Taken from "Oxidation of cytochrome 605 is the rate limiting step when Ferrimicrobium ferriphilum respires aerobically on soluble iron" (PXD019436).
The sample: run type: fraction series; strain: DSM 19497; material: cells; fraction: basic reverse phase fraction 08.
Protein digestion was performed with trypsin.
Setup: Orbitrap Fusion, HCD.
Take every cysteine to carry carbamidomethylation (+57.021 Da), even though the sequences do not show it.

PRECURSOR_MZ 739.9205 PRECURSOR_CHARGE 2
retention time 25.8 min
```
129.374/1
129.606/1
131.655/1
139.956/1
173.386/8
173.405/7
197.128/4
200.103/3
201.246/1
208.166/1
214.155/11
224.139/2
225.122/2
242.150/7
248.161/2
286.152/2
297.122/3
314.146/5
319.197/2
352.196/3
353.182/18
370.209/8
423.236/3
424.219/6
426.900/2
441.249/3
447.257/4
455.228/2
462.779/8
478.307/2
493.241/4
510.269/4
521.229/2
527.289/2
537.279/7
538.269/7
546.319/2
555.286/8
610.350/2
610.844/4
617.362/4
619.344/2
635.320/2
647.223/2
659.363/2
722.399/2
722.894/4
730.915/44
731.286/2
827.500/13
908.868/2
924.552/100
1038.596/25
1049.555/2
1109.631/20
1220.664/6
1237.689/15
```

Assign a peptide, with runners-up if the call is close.
QIQANPPLAVQATK
Confidence: 99%

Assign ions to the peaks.
y2 (248.161) | y3 (319.197) | y4 (447.257) | y5 (546.319) | y6 (617.362) | y8 (827.500) | y9 (924.552) | y9(2+) (462.779) | y10 (1038.596) | y11 (1109.631) | y12 (1237.689) | y12(2+) (619.344) | b2 (242.150) | b3 (370.209) | b4 (441.249) | b5 (555.286) | y12-17 (1220.664) | y12-18(2+) (610.350) | b2-18 (224.139) | b2-17 (225.122) | b3-18 (352.196) | b3-17 (353.182) | b4-18 (423.236) | b4-17 (424.219) | b5-18 (537.279) | b6-17 (635.320) | a2 (214.155) | precursor-18(2+) (730.915) | QA internal (200.103) | QAN internal (314.146)

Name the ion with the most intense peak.
The ion y9 accounts for m/z 924.552: the last 9 residues (PPLAVQATK), charge 1+.